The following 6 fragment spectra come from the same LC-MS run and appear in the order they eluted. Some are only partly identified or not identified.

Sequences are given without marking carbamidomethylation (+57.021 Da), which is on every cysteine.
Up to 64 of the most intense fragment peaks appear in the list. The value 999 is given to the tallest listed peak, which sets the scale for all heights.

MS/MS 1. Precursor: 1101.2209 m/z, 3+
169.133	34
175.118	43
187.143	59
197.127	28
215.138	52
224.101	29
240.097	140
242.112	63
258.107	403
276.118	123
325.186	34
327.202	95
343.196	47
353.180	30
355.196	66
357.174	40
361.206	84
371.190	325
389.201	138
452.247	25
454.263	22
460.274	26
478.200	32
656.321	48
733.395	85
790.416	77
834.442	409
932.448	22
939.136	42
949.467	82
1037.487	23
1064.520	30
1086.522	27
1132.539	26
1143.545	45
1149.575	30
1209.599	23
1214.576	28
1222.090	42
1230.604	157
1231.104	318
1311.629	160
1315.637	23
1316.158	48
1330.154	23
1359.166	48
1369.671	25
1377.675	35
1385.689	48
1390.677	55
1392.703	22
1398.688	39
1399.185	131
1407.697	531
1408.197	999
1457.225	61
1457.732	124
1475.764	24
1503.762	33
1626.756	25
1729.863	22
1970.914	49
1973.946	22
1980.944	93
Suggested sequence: SSTIVPSGIPVHRPM[Dioxidation]GQTLPAGHDTPVFGASR, unlikely, 35%
Measured neutral mass: 3300.641 Da
Assigned peaks: 175.118 y1, 733.395 y7, 834.442 y8, 949.467 y9, 1086.522 y10, 1143.545 y11, 1214.576 y12, 1311.629 y13, 656.321 y13++, 1970.914 y19, 1132.539 y21++, 1230.604 y23++, 1315.637 y25++, 1359.166 y26++, 1407.697 y27++, 1457.225 y28++, 276.118 b3, 389.201 b4, 932.448 y9-NH3, 1222.090 y23-NH3++, 1398.688 y27-H2O++, 1399.185 y27-NH3++, 258.107 b3-H2O, 371.190 b4-H2O, 361.206 a4, 169.133 VP-CO internal, 187.143 TI-CO internal, 197.127 VP internal, 215.138 TI internal, 224.101 PSG-H2O internal, 242.112 PSG internal, 325.186 QTL-H2O internal, 343.196 QTL internal, 355.196 PSGI internal, 452.247 PSGIP internal, 478.200 PAGHD internal, 1231.104 y23++ M+1, 1408.197 y27++ M+1, 1457.732 y28++ M+1

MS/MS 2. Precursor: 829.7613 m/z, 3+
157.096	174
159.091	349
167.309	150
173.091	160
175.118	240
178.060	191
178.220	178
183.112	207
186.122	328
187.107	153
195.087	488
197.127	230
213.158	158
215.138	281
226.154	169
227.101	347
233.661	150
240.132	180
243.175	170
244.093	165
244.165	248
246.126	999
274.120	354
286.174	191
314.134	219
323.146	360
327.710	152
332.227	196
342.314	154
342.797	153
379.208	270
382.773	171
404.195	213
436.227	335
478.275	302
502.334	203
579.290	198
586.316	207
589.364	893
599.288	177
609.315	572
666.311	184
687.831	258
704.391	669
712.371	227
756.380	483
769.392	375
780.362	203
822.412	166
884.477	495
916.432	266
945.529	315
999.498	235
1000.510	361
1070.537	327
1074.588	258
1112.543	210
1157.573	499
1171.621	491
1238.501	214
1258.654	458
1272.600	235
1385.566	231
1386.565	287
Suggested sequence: GHQLYLGM[Oxidation]LTVSPELQN[Deamidated]SGIGKK, confident, 99%
PTMs: oxidation on M8 and deamidation on N17 | Molecular formula: C109H179N29O35S | Matched intensity: 37% | Measured neutral mass: 2486.262 Da
Assigned peaks: 332.227 y3, 502.334 y5, 589.364 y6, 704.391 y7, 945.529 y9, 1074.588 y10, 1171.621 y11, 586.316 y11++, 1258.654 y12, 195.087 b2, 323.146 b3, 436.227 b4, 599.288 b5, 712.371 b6, 769.392 b7, 916.432 b8, 286.174 y6-H2O++, 1112.543 b10-H2O, 314.134 SPE internal, 379.208 HQL internal

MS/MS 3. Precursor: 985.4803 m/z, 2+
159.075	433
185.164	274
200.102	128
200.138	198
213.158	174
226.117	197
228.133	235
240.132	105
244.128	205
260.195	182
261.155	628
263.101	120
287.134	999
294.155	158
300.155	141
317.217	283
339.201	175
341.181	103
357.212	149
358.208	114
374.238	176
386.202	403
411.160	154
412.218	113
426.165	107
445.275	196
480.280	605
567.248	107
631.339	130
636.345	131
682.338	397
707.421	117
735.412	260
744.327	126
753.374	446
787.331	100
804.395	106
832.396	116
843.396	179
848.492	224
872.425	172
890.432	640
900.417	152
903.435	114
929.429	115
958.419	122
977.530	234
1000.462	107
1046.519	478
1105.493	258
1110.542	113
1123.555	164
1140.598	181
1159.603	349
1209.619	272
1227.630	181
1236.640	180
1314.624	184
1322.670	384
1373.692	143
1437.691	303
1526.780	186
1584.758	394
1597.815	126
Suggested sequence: SAQVFDYLK[Formyl]HASDYGLK, probable, 90%
PTMs: formylation on K9 | Molecular formula: C90H132N22O28 | Matched intensity: 52% | Measured neutral mass: 1968.946 Da
Assigned peaks: 260.195 y2, 317.217 y3, 480.280 y4, 682.338 y6, 753.374 y7, 890.432 y8, 1046.519 y9, 1159.603 y10, 1322.670 y11, 1437.691 y12, 1584.758 y13, 159.075 b2, 287.134 b3, 386.202 b4, 872.425 y8-H2O, 358.208 a4, 200.102 AQ internal, 200.138 QV-CO internal, 228.133 QV internal, 263.101 FD internal, 294.155 K[Formyl]H internal, 411.160 HASD internal, 426.165 FDY internal

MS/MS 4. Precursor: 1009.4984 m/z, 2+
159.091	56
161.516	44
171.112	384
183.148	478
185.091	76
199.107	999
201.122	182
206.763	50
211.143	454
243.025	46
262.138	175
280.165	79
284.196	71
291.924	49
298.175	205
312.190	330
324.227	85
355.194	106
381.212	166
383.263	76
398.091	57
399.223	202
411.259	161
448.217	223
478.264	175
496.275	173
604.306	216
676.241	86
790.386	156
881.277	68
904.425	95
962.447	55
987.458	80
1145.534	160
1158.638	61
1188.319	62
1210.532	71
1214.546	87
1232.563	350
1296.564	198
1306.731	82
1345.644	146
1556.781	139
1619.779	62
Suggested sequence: [Delta:H(2)C(2)]-TALSPIISGTM[Oxidation]NWGVWDK, probable, 90%
PTMs: an acetaldehyde adduct on the N-terminus and oxidation on M11 | Matched intensity: 84% | Measured neutral mass: 2016.982 Da
Assigned peaks: 262.138 y2, 448.217 y3, 604.306 y5, 790.386 y6, 904.425 y7, 1296.564 y11, 1619.779 y14, 199.107 b2, 312.190 b3, 399.223 b4, 496.275 b5, 987.458 y8-CH4SO, 1145.534 y10-CH4SO, 1232.563 y11-CH4SO, 1345.644 y12-CH4SO, 381.212 b4-H2O, 478.264 b5-H2O, 171.112 a2, 284.196 a3, 183.148 PI-CO internal, 185.091 SP internal, 201.122 LS internal, 211.143 PI internal, 280.165 LSP-H2O internal, 298.175 LSP internal, 324.227 PII internal, 411.259 LSPI internal, 159.091 imm. W

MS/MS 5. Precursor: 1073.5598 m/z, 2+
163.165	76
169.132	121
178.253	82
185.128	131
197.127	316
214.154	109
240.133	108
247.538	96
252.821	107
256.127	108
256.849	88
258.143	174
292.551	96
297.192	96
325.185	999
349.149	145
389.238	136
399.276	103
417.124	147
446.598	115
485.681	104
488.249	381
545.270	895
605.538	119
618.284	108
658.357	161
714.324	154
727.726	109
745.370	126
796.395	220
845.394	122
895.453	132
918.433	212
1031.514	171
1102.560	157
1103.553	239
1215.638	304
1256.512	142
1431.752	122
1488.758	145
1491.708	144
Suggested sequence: [Delta:H(2)C(2)]-VAQYGISSVIALADDDLIEK, probable, 90%
PTMs: an acetaldehyde adduct on the N-terminus | Matched intensity: 62% | Measured neutral mass: 2145.105 Da
Assigned peaks: 389.238 y3, 918.433 y8, 1031.514 y9, 1102.560 y10, 1215.638 y11, 1488.758 y14, 197.127 b2, 325.185 b3, 488.249 b4, 545.270 b5, 658.357 b6, 258.143 y2-H2O, 169.132 a2, 297.192 a3, 185.128 IA internal, 349.149 QYG internal, 417.124 ADDD internal

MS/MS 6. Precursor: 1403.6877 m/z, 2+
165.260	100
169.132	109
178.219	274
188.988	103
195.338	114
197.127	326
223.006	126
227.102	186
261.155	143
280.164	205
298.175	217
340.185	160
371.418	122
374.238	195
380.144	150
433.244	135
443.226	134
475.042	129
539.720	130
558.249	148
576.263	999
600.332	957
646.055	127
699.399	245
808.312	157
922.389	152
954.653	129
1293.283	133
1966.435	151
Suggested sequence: [Delta:H(2)C(2)]-VATYDLQPEMSAYELADALVPELNK, possible, 40%
Measured neutral mass: 2805.361 Da
Assigned peaks: 261.155 y2, 374.238 y3, 600.332 y5, 699.399 y6, 197.127 b2, 298.175 b3, 576.263 b5, 280.164 b3-H2O, 443.226 b4-H2O, 558.249 b5-H2O, 169.132 a2, 227.102 PE internal, 340.185 PEL internal, 380.144 TYD internal

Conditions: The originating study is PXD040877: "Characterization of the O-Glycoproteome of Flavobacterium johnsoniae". Derived from Flavobacterium johnsoniae UW101. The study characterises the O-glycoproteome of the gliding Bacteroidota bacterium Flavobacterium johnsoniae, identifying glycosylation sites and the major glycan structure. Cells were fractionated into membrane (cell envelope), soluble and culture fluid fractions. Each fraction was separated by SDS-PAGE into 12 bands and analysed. The sample: strain: UW101; material: soluble fraction; extract: SDS-PAGE gel bands, trypsin digest. Enzyme used for proteolysis: trypsin. The peptides were measured on Orbitrap Fusion Lumos.